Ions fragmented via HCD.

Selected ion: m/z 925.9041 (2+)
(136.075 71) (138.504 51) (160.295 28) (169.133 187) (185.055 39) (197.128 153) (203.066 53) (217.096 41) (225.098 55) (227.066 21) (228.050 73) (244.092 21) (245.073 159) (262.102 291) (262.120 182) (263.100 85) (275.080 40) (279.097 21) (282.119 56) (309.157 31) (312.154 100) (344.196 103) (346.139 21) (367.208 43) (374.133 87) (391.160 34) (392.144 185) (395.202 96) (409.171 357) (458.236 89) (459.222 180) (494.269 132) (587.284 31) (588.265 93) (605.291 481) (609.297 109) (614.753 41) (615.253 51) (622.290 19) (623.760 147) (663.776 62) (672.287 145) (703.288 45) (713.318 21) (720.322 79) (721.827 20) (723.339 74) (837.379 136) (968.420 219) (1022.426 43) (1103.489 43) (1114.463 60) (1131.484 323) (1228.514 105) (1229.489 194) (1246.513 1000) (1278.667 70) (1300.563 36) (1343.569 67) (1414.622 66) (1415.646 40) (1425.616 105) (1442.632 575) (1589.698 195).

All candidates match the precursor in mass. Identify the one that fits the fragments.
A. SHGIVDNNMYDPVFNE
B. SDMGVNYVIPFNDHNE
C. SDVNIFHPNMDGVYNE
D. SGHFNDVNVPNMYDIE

Candidate A.

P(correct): 99%
Peak identities: immonium Y (136.08), internal-PV-CO (169.13), internal-PV (197.13), b2 (225.10), y2-H2O (244.09), y2-NH3 (245.07), y2 (262.10), internal-YD (279.10), b3 (282.12), internal-DPV (312.15), internal-PVF (344.20), a4 (367.21), y3-H2O (391.16), y3-NH3 (392.14), b4 (395.20), y3 (409.17), internal-PVFN (458.24), internal-DPVF (459.22), b5 (494.27), y5-H2O (587.28), y5-NH3 (588.27), y5 (605.29), b6 (609.30), b11-H2O 2+ (614.75), b11-NH3 2+ (615.25), b11 2+ (623.76), b12-NH3 2+ (663.78), b12 2+ (672.29), y6-NH3 (703.29), y6 (720.32), b13 2+ (721.83), b7 (723.34), b8 (837.38), b9 (968.42), a10 (1103.49), b10-NH3 (1114.46), b10 (1131.48), b11-NH3 (1229.49), b11 (1246.51), b12 (1343.57), b13-NH3 (1425.62), b13 (1442.63), b14 (1589.70)